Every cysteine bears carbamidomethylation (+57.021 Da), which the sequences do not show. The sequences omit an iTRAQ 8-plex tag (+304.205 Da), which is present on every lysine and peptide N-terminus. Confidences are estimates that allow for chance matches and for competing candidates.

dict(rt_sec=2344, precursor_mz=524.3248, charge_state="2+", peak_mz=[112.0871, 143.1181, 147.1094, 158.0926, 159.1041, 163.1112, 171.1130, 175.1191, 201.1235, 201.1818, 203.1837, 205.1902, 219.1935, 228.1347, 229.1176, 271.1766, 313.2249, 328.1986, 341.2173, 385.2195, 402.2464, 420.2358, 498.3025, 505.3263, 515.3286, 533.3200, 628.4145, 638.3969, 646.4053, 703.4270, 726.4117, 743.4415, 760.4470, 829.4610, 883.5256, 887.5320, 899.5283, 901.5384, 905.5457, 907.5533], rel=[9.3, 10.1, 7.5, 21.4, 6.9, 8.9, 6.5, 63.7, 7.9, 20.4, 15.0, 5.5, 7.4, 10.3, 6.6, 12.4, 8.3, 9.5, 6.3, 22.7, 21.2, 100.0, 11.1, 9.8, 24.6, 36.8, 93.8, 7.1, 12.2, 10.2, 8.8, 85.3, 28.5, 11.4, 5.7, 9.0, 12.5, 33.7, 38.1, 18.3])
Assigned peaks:
m/z 175.1191: y1+
m/z 402.2464: y4+
m/z 515.3286: y5+
m/z 628.4145: y6+
m/z 420.2358: b1+
m/z 533.3200: b2+
m/z 646.4053: b3+
m/z 703.4270: b4+
m/z 760.4470: b5+
m/z 158.0926: y1-NH3+
m/z 271.1766: y2-NH3+
m/z 328.1986: y3-NH3+
m/z 385.2195: y4-NH3+
m/z 498.3025: y5-NH3+
m/z 505.3263: a2+
m/z 143.1181: internal LG-CO
m/z 171.1130: internal LG
m/z 228.1347: internal LGG
m/z 341.2173: internal ILGG
m/z 112.0871: imm R-NH3
Proposed peptide: DILGGIR (0.80); DILGGLR (0.20)
Leucine and isoleucine cannot be told apart here.
Precursor neutral mass: 1046.635 Da

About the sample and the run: The specimen is from Capra hircus. Recorded for this sample: strain: Anhui white goat; material: ovary; itraq mix: prepubertal and pubertal ovaries. Proteins were cut into peptides with trypsin. The mass spectrometer used for acquisition was Q Exactive HF.